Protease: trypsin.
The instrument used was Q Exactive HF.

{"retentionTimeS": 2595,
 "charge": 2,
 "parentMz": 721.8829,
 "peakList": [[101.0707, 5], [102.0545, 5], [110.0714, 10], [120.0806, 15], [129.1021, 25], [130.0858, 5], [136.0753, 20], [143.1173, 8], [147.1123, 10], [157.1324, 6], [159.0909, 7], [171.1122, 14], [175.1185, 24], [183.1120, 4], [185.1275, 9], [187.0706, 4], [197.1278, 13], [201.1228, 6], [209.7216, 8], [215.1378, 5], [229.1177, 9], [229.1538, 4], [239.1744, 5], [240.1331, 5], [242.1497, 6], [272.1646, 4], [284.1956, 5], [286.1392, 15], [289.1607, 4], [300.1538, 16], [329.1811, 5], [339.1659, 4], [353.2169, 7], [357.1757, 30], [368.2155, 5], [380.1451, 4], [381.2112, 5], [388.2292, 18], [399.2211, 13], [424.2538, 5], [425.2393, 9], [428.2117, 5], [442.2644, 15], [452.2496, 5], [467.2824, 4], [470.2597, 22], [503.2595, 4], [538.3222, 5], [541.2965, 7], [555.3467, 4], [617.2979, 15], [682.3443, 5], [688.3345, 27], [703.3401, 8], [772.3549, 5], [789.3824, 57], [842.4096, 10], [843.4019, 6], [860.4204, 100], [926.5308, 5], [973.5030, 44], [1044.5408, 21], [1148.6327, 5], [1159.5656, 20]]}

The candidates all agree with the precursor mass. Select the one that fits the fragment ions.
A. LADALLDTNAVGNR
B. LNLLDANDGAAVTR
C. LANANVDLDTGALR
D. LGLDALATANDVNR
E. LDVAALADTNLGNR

D.

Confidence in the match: near certain, 99%
Matched peaks: [(175.1185, "y1 +R"), (289.1607, "y2 +N"), (388.2292, "y3 +V"), (503.2595, "y4 +D"), (617.2979, "y5 +N"), (688.3345, "y6 +A"), (789.3824, "y7 +T"), (860.4204, "y8 +A"), (973.5030, "y9 +L"), (1044.5408, "y10 +A"), (1159.5656, "y11 +D"), (171.1122, "b2 +LG"), (284.1956, "b3 +L"), (399.2211, "b4 +D"), (470.2597, "b5 +A"), (772.3549, "y7-NH3"), (842.4096, "y8-H2O"), (381.2112, "b4-H2O"), (452.2496, "b5-H2O"), (143.1173, "a2"), (442.2644, "a5"), (157.1324, "AL-CO internal"), (185.1275, "AL internal"), (187.0706, "DA internal"), (201.1228, "LD-CO internal"), (229.1177, "LD internal"), (286.1392, "GLD internal"), (300.1538, "LDA internal"), (357.1757, "GLDA internal")]